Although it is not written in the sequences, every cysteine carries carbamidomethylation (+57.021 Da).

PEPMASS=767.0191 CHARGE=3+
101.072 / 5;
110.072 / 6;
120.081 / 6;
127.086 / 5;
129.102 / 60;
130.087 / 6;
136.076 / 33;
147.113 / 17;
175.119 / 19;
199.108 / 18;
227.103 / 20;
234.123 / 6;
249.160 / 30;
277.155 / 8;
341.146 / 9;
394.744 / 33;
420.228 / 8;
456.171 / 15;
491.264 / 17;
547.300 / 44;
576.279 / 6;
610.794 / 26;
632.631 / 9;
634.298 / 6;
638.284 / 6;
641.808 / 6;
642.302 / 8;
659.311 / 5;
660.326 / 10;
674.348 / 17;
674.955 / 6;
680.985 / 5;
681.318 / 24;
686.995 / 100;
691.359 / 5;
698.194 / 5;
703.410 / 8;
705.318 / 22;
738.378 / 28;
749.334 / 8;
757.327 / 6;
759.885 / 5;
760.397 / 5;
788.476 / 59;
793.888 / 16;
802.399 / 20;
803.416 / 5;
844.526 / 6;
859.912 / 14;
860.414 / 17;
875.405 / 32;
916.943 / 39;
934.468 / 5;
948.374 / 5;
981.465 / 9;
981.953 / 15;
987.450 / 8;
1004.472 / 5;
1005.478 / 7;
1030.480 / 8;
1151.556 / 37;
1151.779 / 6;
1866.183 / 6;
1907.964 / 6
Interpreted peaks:
147.113  y1
749.334  y6
934.468  y8
1005.478  y9
610.794  y11^2
660.326  y12^2
738.378  y14^2
802.399  y15^2
859.912  y16^2
916.943  y17^2
981.465  y18^2
686.995  y19^3
129.102  y1-H2O
130.087  y1-NH3
860.414  y7-NH3
793.888  y15-NH3^2
341.146  internal PEN
456.171  internal PEND
101.072  Q immonium
Suggested sequence: [Gln->pyro-Glu]-QEPENDQGVVSQAGKDDRESK (prob. 99%)
PTMs: cyclisation to pyroglutamate on the N-terminus
Monoisotopic mass: 2298.0360 Da
Explained intensity: 40%
Backbone bonds with an ion: 12 of 20
Protein match: Death-inducer obliterator 1 (DIDO1, Q9BTC0)
Organism: Homo sapiens
Order taken from the database: Q1-E2, G8-V9, S11-Q12, G14-K15, D16-S20

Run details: Organism: Homo sapiens. The proteins were cleaved with trypsin. Fragmentation used: HCD.